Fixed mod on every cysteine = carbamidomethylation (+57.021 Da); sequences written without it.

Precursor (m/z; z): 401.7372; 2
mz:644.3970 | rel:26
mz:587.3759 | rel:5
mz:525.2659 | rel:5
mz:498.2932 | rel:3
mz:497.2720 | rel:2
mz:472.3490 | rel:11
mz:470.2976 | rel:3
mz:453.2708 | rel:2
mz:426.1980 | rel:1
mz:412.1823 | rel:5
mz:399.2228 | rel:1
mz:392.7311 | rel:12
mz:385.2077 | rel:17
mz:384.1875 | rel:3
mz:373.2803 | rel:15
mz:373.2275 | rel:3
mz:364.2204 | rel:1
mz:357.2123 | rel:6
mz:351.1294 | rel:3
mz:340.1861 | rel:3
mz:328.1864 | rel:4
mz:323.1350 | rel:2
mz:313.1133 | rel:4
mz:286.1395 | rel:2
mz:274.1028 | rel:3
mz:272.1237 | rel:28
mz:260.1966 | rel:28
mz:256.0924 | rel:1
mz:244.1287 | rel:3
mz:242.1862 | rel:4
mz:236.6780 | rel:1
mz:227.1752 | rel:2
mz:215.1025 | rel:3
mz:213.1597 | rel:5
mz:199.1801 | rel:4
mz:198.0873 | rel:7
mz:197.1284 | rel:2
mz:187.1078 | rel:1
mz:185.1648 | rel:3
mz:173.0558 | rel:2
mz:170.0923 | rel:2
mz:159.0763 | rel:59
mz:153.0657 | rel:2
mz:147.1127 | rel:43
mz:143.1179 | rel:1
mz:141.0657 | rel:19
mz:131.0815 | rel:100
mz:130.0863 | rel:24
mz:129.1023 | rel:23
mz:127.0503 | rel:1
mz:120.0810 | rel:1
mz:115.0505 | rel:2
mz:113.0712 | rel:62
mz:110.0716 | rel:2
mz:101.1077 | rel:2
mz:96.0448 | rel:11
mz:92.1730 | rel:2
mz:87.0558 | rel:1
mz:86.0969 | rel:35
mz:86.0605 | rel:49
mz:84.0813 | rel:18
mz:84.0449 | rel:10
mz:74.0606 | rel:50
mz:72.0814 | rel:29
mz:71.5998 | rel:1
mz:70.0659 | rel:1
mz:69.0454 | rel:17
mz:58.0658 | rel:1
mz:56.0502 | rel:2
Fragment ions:
imm(V) 72.0814
imm(T) 74.0606
imm(K-NH3) 84.0813
imm(L/I) 86.0969
imm(K) 101.1077
y1-H2O 129.1023
y1-NH3 130.0863
a2 131.0815
b2-H2O 141.0657
y1 147.1127
b2 159.0763
internal GD 173.0558
internal VL-CO 185.1648
internal DV-CO 187.1078
b3-H2O 198.0873
internal LL-CO 199.1801
internal VL 213.1597
internal DV 215.1025
internal LL 227.1752
y4²⁺ 236.6780
y2-H2O 242.1862
internal TGD-H2O 256.0924
y2 260.1966
internal GDV 272.1237
internal TGD 274.1028
b4-H2O 313.1133
internal DVL 328.1864
y7-H2O²⁺ 364.2204
y7²⁺ 373.2275
y3 373.2803
internal GDVL 385.2077
precursor-H2O²⁺ 392.7311
b5-H2O 412.1823
y4 472.3490
b6-H2O 525.2659
y5 587.3759
y6 644.3970
Proposed peptide: GTGDVLLK (prob. 0.99)
Modified residues: none
Formula: C35H63N9O12
Calculated mass: 801.4596 Da
Precursor mass error: +0.3 ppm
Bond coverage: 7 of 7
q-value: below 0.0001
Organism: Aliivibrio salmonicida
Measured neutral mass: 801.460 Da

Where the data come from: This one is from Aliivibrio salmonicida LFI1238. Sample conditions: strain: LFI1238; medium: minimal medium with 1% beta-chitin as sole carbon source; time: mid-exponential phase. Digestion enzyme: trypsin. The peptide ions were fragmented by HCD; the mass spectrometer was Q Exactive.